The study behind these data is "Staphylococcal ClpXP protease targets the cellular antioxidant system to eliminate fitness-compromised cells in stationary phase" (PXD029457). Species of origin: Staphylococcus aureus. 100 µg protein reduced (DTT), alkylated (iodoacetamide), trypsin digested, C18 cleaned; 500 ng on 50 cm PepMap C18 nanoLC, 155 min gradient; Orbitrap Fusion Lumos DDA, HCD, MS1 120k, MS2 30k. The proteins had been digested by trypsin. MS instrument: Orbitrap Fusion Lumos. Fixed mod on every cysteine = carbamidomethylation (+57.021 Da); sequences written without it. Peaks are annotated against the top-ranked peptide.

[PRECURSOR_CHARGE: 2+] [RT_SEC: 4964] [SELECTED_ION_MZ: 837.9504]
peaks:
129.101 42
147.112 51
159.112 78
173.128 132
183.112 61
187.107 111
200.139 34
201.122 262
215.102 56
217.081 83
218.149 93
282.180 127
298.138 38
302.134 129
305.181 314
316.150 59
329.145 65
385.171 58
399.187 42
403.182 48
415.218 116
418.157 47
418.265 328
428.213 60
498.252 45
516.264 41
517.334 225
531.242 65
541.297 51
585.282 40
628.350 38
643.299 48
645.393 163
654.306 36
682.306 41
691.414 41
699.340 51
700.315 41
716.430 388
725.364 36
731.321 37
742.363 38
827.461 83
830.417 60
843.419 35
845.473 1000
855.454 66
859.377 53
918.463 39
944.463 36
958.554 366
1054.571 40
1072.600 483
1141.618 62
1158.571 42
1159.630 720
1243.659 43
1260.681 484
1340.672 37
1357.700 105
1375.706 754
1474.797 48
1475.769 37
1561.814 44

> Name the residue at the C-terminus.
Residue: lysine (K).

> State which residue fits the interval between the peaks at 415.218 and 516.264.
Between the peaks lies a gap of 101.046, matching threonine (T), for which the residue mass is 101.048.

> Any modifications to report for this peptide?
No modifications to list.

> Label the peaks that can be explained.
147.112: y1 +K; 218.149: y2 +A; 305.181: y3 +S; 418.265: y4 +L; 517.334: y5 +V; 645.393: y6 +Q; 716.430: y7 +A; 845.473: y8 +E; 958.554: y9 +I; 1072.600: y10 +N; 1159.630: y11 +S; 1260.681: y12 +T; 1375.706: y13 +D; 1561.814: y15 +SV; 201.122: b2 +LS; 415.218: b4 +VD; 516.264: b5 +T; 830.417: b8 +SNI; 1158.571: b11 +EAQ; 129.101: y1-H2O; 200.139: y2-H2O; 827.461: y8-H2O; 1141.618: y11-H2O; 1243.659: y12-NH3; 1357.700: y13-H2O; 183.112: b2-H2O; 282.180: b3-H2O; 498.252: b5-H2O; 585.282: b6-H2O; 700.315: b7-NH3; 173.128: a2; 159.112: SV-CO internal; 187.107: SV internal; 215.102: VD internal; 217.081: DT internal; 298.138: VDT-H2O internal; 302.134: SVD internal; 316.150: VDT internal; 329.145: EAQ internal; 403.182: SVDT internal; 418.157: DTSN internal; 428.213: NIEA internal

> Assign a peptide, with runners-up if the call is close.
LSVDTSNIEAQVLSAK
Confidence in the match: 0.99

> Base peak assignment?
The signal at m/z 845.473 corresponds to y8, namely the last 8 residues (EAQVLSAK), charge 1+.

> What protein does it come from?
Oligopeptidase F (Q84AN9), residues 92 to 107; number of other genes with the same peptide: 8.

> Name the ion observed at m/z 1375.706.
Ion y13 is the peak at m/z 1375.706: the last 13 residues (DTSNIEAQVLSAK), charge 1+.